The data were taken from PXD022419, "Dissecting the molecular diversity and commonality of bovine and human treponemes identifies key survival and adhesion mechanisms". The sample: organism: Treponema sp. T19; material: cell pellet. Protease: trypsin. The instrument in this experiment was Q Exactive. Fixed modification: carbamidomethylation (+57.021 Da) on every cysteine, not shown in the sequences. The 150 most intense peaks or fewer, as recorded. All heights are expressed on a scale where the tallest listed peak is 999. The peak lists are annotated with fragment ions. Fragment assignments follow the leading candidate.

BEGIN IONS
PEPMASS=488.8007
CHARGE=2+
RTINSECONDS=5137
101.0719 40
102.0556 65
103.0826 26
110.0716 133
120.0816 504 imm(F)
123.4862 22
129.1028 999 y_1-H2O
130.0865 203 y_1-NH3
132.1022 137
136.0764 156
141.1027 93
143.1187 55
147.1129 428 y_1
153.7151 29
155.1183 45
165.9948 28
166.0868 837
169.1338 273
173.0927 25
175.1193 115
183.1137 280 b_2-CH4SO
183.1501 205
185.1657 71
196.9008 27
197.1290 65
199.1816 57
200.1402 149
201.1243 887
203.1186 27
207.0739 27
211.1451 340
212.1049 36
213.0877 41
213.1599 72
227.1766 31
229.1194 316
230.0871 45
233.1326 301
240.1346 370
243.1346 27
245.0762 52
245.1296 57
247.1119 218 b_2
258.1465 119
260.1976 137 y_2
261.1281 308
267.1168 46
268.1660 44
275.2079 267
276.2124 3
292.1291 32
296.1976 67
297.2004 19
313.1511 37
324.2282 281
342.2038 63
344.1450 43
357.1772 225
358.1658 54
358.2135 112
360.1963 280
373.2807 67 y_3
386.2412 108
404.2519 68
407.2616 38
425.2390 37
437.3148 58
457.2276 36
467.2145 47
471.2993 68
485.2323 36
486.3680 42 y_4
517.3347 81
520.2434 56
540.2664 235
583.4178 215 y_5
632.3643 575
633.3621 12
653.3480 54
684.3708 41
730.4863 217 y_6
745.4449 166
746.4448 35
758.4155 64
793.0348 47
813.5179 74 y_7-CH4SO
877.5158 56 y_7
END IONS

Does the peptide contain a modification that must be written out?
Yes, list oxidation on M2.

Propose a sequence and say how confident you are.
VM[Oxidation]FPLLLK
Posterior probability: 99%